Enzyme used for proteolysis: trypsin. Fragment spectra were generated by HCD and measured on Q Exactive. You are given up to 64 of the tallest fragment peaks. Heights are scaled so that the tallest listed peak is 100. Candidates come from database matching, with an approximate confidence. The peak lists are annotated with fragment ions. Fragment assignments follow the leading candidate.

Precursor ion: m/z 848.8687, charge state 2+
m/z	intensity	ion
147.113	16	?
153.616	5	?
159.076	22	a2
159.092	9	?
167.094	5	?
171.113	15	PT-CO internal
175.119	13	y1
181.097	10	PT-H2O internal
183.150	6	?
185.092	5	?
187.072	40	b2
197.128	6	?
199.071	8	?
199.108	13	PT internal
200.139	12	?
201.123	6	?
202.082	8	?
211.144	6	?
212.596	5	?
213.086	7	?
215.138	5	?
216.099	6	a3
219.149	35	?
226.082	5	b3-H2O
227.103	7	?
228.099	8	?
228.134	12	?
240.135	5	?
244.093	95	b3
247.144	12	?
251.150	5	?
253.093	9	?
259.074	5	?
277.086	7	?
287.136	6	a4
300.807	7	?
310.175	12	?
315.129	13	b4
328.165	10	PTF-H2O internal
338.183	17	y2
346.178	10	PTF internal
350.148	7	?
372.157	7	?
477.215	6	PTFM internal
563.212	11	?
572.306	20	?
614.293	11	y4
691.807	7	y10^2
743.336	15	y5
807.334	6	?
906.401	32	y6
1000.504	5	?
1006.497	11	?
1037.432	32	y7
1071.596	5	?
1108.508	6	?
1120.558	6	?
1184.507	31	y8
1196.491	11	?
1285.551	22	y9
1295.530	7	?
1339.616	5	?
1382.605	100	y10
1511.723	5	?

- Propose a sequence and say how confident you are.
  DAGAPTFMYEFEYR
Probability: 0.99